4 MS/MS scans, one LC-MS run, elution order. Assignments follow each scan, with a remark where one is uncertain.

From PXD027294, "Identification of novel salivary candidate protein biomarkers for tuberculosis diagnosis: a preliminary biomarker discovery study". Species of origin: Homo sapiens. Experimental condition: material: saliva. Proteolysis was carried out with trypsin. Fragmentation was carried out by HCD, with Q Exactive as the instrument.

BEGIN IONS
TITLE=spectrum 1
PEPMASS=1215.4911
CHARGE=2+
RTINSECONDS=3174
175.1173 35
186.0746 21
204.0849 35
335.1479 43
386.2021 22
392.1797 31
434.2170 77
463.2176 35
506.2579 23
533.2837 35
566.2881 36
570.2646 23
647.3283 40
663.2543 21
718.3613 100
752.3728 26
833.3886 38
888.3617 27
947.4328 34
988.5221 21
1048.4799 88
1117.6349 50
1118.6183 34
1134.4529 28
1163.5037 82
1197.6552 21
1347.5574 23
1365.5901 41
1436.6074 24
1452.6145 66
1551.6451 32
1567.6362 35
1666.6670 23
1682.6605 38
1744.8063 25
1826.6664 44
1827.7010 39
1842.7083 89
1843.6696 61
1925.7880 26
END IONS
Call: GSWGTVC[Carbamidomethyl]DDSW[Oxidation]DTNDANVVC[Carbamidomethyl]R
Match confidence: probable, 90%
Peak labels: [(175.1173, "y1"), (335.1479, "y2"), (434.2170, "y3"), (533.2837, "y4"), (570.2646, "b6-H2O"), (647.3283, "y5"), (718.3613, "y6"), (833.3886, "y7"), (947.4328, "y8"), (1048.4799, "y9"), (1134.4529, "y19-H2O^2"), (1163.5037, "y10"), (1347.5574, "y11-H2O"), (1365.5901, "y11"), (1452.6145, "y12"), (1567.6362, "y13"), (1682.6605, "y14"), (1842.7083, "y15")]

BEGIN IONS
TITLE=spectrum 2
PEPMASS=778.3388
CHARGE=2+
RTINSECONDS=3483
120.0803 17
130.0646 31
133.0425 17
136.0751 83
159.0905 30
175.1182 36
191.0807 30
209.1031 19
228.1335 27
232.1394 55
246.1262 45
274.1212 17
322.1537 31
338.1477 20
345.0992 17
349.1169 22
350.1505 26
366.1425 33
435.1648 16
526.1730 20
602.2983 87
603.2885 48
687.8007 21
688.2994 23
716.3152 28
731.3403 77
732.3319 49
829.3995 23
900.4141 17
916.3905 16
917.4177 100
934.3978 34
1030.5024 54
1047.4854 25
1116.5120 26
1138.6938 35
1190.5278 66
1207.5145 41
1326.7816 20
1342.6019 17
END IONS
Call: YW[Oxidation]C[Carbamidomethyl]LWEGAQNGR
Match confidence: favoured, 75%
Peak labels: [(133.0425, "imm. C(cam)"), (136.0751, "imm. Y"), (159.0905, "imm. W"), (175.1182, "y1"), (232.1394, "y2"), (246.1262, "C[Carbamidomethyl]L-CO internal"), (274.1212, "C[Carbamidomethyl]L internal"), (338.1477, "a2"), (366.1425, "b2"), (526.1730, "b3"), (602.2983, "y6"), (687.8007, "y11-H2O^2"), (688.2994, "y11-NH3^2"), (731.3403, "y7"), (917.4177, "y8"), (1030.5024, "y9"), (1190.5278, "y10")]

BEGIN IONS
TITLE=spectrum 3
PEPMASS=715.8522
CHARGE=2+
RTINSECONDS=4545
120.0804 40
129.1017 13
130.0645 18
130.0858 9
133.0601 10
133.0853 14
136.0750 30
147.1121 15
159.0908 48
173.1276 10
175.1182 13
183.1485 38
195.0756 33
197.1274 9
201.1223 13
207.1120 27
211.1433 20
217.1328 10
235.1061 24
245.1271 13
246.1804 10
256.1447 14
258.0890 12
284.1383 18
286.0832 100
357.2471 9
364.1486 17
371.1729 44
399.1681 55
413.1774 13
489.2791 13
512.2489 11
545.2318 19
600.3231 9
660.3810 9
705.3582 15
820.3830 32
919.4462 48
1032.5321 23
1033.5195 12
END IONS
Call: [Formyl]-C[Carbamidomethyl]PLLVDSEGWVK
Match confidence: probable, 85%
Peak labels: [(129.1017, "y1-H2O"), (130.0858, "y1-NH3"), (147.1121, "y1"), (159.0908, "imm. W"), (183.1485, "PL-CO internal"), (211.1433, "PL internal"), (246.1804, "y2"), (258.0890, "a2"), (286.0832, "b2"), (371.1729, "a3"), (399.1681, "b3"), (489.2791, "y4"), (512.2489, "b4"), (705.3582, "y6"), (820.3830, "y7"), (919.4462, "y8"), (1032.5321, "y9")]

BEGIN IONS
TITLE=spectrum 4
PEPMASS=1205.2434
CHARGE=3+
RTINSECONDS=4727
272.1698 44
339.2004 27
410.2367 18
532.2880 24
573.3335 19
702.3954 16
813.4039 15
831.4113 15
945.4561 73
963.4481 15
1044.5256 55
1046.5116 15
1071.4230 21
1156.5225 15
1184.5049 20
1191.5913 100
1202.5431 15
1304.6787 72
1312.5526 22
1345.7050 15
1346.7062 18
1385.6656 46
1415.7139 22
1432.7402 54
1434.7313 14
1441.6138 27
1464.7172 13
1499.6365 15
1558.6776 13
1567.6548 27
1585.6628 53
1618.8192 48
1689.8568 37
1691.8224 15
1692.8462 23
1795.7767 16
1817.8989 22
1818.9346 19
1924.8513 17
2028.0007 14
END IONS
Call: YLC[Carbamidomethyl]GAHSDGQLQ[Ammonia-loss]EGSPIQAWQLFVNEESTIPR
Match confidence: outside chance, 15%
Close rivals: YLC[Carbamidomethyl]GAHSDGQLQEGSPIQ[Ammonia-loss]AWQLFVNEESTIPR [outside chance, 10%]; YLC[Carbamidomethyl]GAHSDGQ[Ammonia-loss]LQEGSPIQAWQLFVNEESTIPR [outside chance, 5%]
The fragments leave the site open.
Peak labels for the leading candidate: [(272.1698, "y2"), (339.2004, "PIQ internal"), (410.2367, "PIQA internal"), (573.3335, "y5"), (813.4039, "y7-H2O"), (831.4113, "y7"), (945.4561, "y8"), (1044.5256, "y9"), (1071.4230, "b10-H2O"), (1184.5049, "b11-H2O"), (1191.5913, "y10"), (1202.5431, "b11"), (1304.6787, "y11"), (1415.7139, "y12-NH3"), (1432.7402, "y12"), (1499.6365, "b14"), (1618.8192, "y13"), (1689.8568, "y14"), (1817.8989, "y15"), (1924.8513, "b18")]